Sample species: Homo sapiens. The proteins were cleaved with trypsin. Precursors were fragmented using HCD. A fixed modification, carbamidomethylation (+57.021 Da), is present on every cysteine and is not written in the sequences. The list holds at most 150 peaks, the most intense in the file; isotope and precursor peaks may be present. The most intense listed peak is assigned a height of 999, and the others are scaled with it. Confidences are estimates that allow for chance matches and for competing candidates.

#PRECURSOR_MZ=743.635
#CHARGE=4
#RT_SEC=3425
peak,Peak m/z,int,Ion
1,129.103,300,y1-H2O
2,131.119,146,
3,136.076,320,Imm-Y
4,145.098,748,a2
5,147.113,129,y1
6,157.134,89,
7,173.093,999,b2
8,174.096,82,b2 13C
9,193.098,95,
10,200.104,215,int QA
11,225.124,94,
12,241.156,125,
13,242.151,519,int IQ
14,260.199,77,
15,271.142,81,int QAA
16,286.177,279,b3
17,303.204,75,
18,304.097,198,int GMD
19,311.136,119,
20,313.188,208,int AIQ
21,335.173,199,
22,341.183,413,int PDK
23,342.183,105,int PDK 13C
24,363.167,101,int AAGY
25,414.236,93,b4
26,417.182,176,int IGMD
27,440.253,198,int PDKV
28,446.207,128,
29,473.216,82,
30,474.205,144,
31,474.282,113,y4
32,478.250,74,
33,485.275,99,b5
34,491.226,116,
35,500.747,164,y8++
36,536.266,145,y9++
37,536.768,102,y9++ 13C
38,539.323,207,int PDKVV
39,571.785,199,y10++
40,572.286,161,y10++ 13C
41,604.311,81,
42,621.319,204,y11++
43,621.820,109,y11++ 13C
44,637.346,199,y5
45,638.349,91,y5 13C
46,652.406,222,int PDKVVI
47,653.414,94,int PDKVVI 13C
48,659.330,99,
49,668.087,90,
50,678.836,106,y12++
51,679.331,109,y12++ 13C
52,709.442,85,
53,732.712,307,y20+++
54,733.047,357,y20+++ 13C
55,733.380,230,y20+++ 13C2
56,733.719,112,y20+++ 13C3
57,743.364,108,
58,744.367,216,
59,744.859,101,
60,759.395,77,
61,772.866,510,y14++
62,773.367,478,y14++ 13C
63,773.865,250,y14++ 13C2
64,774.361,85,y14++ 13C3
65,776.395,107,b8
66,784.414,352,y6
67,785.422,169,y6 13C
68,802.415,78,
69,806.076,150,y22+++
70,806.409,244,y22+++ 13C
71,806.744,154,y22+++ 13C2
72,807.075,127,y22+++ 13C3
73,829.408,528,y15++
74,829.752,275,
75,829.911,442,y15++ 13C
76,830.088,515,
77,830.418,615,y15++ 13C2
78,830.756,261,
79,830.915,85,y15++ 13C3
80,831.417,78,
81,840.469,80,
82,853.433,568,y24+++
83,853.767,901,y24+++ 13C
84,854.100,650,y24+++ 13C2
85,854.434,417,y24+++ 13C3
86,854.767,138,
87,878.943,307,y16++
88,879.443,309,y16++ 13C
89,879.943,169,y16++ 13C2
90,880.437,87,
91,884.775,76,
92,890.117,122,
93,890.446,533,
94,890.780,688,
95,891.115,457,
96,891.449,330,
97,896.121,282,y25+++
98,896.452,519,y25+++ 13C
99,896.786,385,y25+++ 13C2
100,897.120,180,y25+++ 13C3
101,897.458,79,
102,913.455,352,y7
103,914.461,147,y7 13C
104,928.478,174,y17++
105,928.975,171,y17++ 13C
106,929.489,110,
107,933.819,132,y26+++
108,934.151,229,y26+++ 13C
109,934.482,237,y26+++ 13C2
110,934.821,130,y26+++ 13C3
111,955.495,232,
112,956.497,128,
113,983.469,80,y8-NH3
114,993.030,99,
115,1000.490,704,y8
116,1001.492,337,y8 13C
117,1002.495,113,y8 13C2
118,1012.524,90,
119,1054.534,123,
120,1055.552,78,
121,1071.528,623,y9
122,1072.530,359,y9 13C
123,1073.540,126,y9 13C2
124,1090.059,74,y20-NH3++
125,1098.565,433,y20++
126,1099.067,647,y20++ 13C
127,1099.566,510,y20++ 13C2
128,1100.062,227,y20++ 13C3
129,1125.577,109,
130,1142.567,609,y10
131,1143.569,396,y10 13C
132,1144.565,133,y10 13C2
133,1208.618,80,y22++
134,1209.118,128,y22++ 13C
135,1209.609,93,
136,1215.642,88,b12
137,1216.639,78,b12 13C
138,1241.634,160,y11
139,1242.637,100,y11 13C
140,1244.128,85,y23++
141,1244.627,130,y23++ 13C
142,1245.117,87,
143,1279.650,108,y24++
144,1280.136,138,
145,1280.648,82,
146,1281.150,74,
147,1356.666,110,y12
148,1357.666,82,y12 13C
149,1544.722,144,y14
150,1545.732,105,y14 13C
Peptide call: TAIQAAGYPDKVVIGMDVAASEFYRNGK - 0.99
Mods: none
Monoisotopic mass: 2970.4909 Da
Bonds covered: 20 of 27
Source protein: Beta-enolase (ENO3, P13929)
Position in protein: 229-256
Organism: Homo sapiens
Neutral mass: 2970.511 Da
Residues whose order the peaks leave open: T1-A2, G7-Y8, P9-K11, G15-M16, R25-G27